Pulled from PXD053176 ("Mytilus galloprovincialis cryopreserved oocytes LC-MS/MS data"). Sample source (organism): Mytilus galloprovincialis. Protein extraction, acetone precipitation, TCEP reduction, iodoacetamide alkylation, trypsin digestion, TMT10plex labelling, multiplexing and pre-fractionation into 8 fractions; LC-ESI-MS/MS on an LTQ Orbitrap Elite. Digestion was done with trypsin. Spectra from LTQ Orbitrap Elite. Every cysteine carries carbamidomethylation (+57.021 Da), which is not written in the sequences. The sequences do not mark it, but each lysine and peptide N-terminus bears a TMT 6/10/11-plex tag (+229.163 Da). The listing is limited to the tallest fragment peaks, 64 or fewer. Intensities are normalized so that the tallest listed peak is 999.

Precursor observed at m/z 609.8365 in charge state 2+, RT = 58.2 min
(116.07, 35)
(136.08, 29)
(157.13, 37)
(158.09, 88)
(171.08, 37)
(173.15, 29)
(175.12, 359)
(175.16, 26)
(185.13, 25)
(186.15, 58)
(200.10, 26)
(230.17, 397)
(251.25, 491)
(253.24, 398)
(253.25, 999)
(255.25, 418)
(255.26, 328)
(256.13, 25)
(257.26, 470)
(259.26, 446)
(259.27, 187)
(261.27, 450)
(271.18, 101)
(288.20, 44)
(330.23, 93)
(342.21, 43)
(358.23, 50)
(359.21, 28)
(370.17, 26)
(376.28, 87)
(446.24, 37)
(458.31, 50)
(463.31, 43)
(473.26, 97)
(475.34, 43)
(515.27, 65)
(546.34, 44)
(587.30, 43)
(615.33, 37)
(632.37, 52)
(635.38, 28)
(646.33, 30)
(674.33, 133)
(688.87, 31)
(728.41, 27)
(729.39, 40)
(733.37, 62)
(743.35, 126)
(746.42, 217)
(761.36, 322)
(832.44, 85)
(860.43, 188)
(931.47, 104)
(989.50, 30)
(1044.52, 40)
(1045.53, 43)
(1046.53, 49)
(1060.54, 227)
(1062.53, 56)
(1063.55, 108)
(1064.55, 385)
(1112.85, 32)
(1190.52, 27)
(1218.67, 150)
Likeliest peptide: QDNSSVALR
ID confidence: 0.99
PTMs: only the fixed ones; Monoisotopic mass: 1217.6567 Da; Bond coverage: 8 of 8; Neutral mass: 1217.658 Da
Annotation:
* 158.09 = y1-NH3
* 175.12 = y1
* 230.17 = cleaved tag
* 271.18 = y2-NH3
* 288.20 = y2
* 330.23 = a1
* 342.21 = y3-NH3
* 358.23 = b1
* 458.31 = y4
* 473.26 = b2
* 587.30 = b3
* 632.37 = y6
* 646.33 = a4
* 674.33 = b4
* 728.41 = y7-H2O
* 729.39 = y7-NH3
* 733.37 = a5
* 743.35 = b5-H2O
* 746.42 = y7
* 761.36 = b5
* 832.44 = a6
* 860.43 = b6
* 931.47 = b7
* 1218.67 = parent